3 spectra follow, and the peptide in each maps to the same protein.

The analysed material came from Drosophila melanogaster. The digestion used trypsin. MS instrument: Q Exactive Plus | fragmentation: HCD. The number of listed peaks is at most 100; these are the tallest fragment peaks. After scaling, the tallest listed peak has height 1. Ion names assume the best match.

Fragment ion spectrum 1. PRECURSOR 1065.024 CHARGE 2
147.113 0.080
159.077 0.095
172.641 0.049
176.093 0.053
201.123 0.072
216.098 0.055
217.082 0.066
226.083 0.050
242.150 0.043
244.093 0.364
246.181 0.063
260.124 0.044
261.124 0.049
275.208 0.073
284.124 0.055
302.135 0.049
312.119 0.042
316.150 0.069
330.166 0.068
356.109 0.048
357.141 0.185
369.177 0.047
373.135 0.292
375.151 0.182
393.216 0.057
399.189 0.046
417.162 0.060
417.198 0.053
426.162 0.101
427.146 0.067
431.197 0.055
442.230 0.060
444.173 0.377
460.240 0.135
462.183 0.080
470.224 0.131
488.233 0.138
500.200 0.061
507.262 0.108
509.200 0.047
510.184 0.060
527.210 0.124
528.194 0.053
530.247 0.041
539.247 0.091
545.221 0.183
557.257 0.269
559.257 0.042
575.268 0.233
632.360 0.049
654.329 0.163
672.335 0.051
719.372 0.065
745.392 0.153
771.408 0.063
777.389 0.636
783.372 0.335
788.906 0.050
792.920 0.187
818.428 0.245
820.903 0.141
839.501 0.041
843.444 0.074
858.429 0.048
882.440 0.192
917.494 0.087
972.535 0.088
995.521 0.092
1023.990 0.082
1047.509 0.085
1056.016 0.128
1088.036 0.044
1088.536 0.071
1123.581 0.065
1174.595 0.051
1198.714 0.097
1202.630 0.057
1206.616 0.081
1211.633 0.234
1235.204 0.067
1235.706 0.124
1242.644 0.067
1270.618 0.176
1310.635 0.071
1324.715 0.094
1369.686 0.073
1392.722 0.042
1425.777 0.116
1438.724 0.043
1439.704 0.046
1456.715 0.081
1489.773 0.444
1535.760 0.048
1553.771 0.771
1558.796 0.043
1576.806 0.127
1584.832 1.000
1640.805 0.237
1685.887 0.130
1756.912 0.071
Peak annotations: 147.113: y1; 216.098: a2; 226.083: b2-H2O; 244.093: b2; 275.208: y2; 284.124: int(EAT-H2O); 302.135: int(EAT); 356.109: b3-NH3; 373.135: b3; 399.189: int(EATP); 426.162: b4-H2O; 427.146: b4-NH3; 444.173: b4; 527.210: b5-H2O; 528.194: b5-NH3; 545.221: b5; 632.360: y5; 792.920: y13²⁺; 818.428: y7; 843.444: y14²⁺; 917.494: y8; 1056.016: precursor-H2O²⁺; 1211.633: y10; 1324.715: y11; 1584.832: y13; 1685.887: y14; 1756.912: y15
What it could be:
  NEEATPYLFFVGEDEIKK, 0.99
Probable co-eluting peptide: SATDLSPSVM(+15.99)QLVEFNM(+15.99)VK [z=2] - 159.077: b2; 246.181: y2; 260.124: b3; 375.151: b4; 393.216: y3; 488.233: b5; 507.262: y4; 575.268: b6; 654.329: y5; 783.372: y6; 882.440: y7; 995.521: y8; 1123.581: y9; 1270.618: y10; 1369.686: y11; 1456.715: y12; 1553.771: y13; 1640.805: y14

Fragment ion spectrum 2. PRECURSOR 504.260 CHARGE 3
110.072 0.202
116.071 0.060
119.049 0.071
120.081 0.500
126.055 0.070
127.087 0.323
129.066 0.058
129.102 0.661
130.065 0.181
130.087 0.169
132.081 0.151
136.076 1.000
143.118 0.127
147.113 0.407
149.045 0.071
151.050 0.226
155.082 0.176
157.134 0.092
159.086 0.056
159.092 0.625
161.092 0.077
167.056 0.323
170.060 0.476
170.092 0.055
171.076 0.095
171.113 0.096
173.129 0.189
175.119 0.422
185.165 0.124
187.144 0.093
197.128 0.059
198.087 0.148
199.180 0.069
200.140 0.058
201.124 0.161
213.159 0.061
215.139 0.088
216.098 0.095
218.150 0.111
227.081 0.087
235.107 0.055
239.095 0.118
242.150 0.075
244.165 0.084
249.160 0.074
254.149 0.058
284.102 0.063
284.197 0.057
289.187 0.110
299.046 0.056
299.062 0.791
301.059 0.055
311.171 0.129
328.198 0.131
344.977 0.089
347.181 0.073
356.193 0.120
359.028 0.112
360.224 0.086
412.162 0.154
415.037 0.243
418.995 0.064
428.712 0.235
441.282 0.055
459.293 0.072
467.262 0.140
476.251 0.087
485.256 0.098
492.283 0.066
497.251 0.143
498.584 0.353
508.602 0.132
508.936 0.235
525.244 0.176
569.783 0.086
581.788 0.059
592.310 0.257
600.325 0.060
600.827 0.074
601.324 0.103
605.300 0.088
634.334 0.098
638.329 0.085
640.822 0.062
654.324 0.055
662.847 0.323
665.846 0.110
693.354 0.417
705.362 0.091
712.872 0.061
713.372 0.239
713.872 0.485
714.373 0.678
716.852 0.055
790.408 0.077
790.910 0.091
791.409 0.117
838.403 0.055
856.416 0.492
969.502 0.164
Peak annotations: 136.076: imm. Y; 159.092: imm. W; 175.119: y1; 242.150: int(AGL); 284.197: int(GLI); 347.181: y6²⁺; 428.712: y7²⁺; 476.251: y8-H2O²⁺; 485.256: y8²⁺; 498.584: precursor-NH3³⁺; 592.310: y5; 634.334: y12²⁺; 662.847: y13²⁺; 693.354: y6; 838.403: y7-H2O; 856.416: y7; 969.502: y8
What it could be:
  WGGAGLIYTSSKDR, 0.99

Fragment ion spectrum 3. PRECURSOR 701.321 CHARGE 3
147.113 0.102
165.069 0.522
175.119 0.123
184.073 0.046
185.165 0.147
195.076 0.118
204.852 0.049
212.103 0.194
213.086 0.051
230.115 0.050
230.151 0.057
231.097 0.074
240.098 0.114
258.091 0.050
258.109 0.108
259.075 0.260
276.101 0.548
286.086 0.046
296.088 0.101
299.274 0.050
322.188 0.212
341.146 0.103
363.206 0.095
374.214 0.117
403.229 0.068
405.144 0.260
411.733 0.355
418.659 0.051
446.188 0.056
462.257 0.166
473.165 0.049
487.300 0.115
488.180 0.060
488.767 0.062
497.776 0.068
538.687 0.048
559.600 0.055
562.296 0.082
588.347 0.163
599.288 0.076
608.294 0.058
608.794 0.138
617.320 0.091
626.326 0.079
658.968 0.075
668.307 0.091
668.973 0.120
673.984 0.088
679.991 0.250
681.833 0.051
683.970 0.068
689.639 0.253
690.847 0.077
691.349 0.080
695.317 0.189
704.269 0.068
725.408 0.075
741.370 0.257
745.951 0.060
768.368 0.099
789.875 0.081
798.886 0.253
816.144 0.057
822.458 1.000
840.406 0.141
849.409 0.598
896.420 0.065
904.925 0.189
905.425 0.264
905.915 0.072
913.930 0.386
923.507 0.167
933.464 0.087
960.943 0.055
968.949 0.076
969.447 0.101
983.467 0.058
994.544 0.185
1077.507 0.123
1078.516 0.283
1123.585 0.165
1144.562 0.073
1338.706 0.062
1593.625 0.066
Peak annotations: 175.119: y1; 212.103: b2-CH4SO; 213.086: int(ET-H2O); 230.115: int(QE-CO); 231.097: int(ET); 240.098: int(QE-H2O); 258.091: b2-H2O; 258.109: int(QE); 259.075: b2-NH3; 276.101: b2; 341.146: b3-CH4SO; 363.206: y6²⁺; 374.214: y3; 405.144: b3; 411.733: y7²⁺; 462.257: y8²⁺; 487.300: y4; 488.180: b4-H2O; 488.767: y9-H2O²⁺; 497.776: y9²⁺; 562.296: y10²⁺; 588.347: y5; 617.320: y11-H2O²⁺; 626.326: y11²⁺; 679.991: precursor-CH4SO³⁺; 690.847: y12²⁺; 691.349: y12²⁺ M+1; 695.317: precursor-H2O³⁺; 725.408: y6; 741.370: y13²⁺; 789.875: y14-H2O²⁺; 798.886: y14²⁺; 822.458: y7; 840.406: y15-H2O²⁺; 849.409: y15²⁺; 904.925: y16-H2O²⁺; 905.425: y16-NH3²⁺; 913.930: y16²⁺; 923.507: y8; 968.949: y17-H2O²⁺; 969.447: y17-NH3²⁺; 994.544: y9; 1123.585: y10
What it could be:
  M(+15.99)QETDTEQEATPHTIQAR, 0.99

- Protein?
  Protein Notchless (Nle, Q9VPR4).

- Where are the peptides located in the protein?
  MQETDTEQEATPHTIQAR (8-25), NEEATPYLFFVGEDEIKK (59-76), WGGAGLIYTSSKDR (259-272).

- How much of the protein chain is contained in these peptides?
  The sequence coverage is 50 of 488 residues, equal to 10%.